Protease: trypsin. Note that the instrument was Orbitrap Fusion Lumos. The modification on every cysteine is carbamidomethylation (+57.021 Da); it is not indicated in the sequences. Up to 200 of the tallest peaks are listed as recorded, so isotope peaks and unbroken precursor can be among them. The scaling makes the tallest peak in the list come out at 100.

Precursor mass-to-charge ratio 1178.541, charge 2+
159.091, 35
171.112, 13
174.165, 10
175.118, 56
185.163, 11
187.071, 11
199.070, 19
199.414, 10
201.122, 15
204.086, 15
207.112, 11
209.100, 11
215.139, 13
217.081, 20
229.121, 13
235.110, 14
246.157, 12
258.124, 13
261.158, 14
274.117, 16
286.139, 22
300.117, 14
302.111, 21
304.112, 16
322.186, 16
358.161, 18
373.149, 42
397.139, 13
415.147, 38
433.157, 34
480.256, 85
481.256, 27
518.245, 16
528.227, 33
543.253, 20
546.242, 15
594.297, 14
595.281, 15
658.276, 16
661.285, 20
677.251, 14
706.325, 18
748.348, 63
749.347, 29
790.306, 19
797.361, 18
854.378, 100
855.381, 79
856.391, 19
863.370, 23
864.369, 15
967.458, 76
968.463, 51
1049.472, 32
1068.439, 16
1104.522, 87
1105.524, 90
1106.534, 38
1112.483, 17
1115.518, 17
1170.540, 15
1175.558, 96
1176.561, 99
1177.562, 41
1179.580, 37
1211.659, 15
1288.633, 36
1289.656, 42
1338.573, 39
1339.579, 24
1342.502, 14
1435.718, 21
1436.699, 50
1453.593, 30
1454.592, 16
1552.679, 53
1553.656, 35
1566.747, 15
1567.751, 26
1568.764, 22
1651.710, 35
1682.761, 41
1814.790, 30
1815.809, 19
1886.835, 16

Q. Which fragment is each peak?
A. y1 at 175.118, y2 at 246.157, y4 at 480.256, y5 at 595.281, y7 at 797.361, y8 at 854.378, y9 at 967.458, y10 at 1104.522, y11 at 1175.558, y12 at 1288.633, y13 at 1435.718, y14 at 1566.747, b2 at 217.081, b4 at 433.157, b5 at 546.242, b7 at 790.306, b2-H2O at 199.070, b3-H2O at 300.117, b4-H2O at 415.147, b5-H2O at 528.227, a5 at 518.245, STD internal at 304.112, IAH internal at 322.186, DLE internal at 358.161, y4 13C at 481.256, y8 13C at 855.381, y8 13C2 at 856.391, y9 13C at 968.463, y10 13C at 1105.524, y10 13C2 at 1106.534, y11 13C at 1176.561, y11 13C2 at 1177.562, y14 13C at 1567.751, y14 13C2 at 1568.764

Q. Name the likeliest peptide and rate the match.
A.
1. ESTDLEDMFIAHIGAMDSFAR - 90%

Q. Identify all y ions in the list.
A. y1, y2, y4, y5, y7, y8, y9, y10, y11, y12, y13 and y14.

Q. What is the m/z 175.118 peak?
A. m/z 175.118 = y1; the last residue (R), charge 1+.

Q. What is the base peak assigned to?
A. Ion y8 is the peak at m/z 854.378: the last 8 residues (GAMDSFAR), charge 1+.

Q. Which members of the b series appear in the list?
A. b2, b4, b5 and b7.